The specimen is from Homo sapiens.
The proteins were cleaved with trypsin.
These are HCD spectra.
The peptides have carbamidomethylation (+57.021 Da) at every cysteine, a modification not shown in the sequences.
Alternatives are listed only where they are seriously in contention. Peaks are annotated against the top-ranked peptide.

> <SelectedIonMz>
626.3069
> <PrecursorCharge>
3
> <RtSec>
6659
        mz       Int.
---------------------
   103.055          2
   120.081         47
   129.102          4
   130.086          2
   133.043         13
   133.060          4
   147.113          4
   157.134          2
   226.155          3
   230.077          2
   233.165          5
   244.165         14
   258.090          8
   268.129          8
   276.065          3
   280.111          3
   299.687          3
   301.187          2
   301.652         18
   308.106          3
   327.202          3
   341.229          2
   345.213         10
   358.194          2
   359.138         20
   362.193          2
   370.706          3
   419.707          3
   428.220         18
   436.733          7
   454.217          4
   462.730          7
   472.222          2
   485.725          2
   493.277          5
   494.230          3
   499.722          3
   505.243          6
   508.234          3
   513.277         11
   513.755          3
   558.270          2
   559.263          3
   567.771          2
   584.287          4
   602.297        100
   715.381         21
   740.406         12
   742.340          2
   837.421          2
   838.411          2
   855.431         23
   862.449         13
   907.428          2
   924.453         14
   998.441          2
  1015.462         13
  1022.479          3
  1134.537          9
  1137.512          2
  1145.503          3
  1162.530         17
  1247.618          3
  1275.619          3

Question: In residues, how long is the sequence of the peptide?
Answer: Length: 16 residues.

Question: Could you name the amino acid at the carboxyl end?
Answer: Lysine, symbol K.

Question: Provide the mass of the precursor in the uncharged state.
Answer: Neutral mass = 3 × (m/z − 1.00728) = 1875.899 Da.

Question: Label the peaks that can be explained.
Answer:
- y1, 147.113
- y2, 244.165
- y3, 345.213
- y4, 505.243
- y5, 602.297
- y5²⁺, 301.652
- y6, 715.381
- y6²⁺, 358.194
- y7, 862.449
- y8, 1022.479
- y9, 1137.512
- b3, 341.229
- b5, 513.277
- b7, 740.406
- b7²⁺, 370.706
- b8, 855.431
- b8²⁺, 428.220
- b9, 1015.462
- b9²⁺, 508.234
- b10, 1162.530
- b11, 1275.619
- y1-H2O, 129.102
- y1-NH3, 130.086
- y2-H2O, 226.155
- y3-H2O, 327.202
- y5-H2O, 584.287
- b7-NH3²⁺, 362.193
- b8-H2O, 837.421
- b8-NH3, 838.411
- b8-NH3²⁺, 419.707
- b9-NH3, 998.441
- b9-NH3²⁺, 499.722
- b10-NH3, 1145.503
- a2, 157.134
- a10, 1134.537
- a11, 1247.618
- int ND, 230.077
- int PC, 258.090
- int DC, 276.065
- int CF-CO, 280.111
- int CF, 308.106
- int PCT, 359.138
- int IPCT, 472.222
- immonium F, 120.081
- immonium C(cam), 133.043

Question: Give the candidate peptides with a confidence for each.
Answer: LARGDLNDCFIPCTPK
Probability correct: 99%

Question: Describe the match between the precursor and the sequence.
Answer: The expected m/z is 626.3063, making the error +0.9 ppm.

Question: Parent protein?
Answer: C-1-tetrahydrofolate synthase, cytoplasmic (MTHFD1, P11586), residues 135 to 150.

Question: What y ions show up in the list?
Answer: y1, y2, y3, y4, y5, y6, y7, y8 and y9.

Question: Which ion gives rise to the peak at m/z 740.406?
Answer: What appears at m/z 740.406 is b7, namely the first 7 residues (LARGDLN), charge 1+.